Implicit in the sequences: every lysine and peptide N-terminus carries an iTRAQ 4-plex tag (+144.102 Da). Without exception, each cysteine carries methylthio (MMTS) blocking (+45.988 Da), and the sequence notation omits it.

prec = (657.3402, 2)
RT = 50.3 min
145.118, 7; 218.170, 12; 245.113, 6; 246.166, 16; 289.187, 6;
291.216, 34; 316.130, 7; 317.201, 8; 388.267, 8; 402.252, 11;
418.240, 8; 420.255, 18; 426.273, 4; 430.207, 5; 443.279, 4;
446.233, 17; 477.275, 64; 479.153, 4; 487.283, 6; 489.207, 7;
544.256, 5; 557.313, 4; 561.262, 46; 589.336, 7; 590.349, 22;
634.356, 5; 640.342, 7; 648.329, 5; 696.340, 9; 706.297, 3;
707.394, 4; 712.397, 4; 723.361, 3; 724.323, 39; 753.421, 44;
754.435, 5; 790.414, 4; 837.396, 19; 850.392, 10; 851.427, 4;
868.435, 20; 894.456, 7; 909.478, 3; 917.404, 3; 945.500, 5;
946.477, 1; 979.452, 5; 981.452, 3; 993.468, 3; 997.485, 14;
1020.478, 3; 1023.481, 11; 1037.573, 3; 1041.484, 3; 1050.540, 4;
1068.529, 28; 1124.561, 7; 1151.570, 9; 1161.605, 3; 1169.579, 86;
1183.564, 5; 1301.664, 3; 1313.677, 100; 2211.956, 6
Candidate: TAEDYLGEK [0.99]
Elemental formula: C52[13C]6H92N12[15N]2O20; Calculated mass: 1312.6754 Da; Precursor mass error: -7.3 ppm; Share of listed intensity explained: 60%; Protein: Chaperone protein DnaK (dnaK, B5ENA3); Location: 126-134; Protein's organism: Acidithiobacillus ferrooxidans; Neutral mass: 1312.666 Da
Fragment matches:
291.22	y1
420.26	y2
477.28	y3
590.35	y4
753.42	y5
868.44	y6
997.49	y7
1068.53	y8
446.23	b3
561.26	b4
724.32	b5
837.40	b6
1023.48	b8
402.25	y2-H2O
851.43	y6-NH3
418.24	a3
648.33	precursor-H2O^2
1313.68	precursor

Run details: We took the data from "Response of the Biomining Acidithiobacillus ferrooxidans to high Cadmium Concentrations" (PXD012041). The sample was obtained from Acidithiobacillus ferrooxidans ATCC 53993. Sample details: strain: ATCC 53993; material: cells; itraq mix: control (114), adapted to 100 mM CdSO4 (115), 60 min shock in 75 mM CdSO4 (116). Digested with trypsin. Note that the instrument was TripleTOF 5600.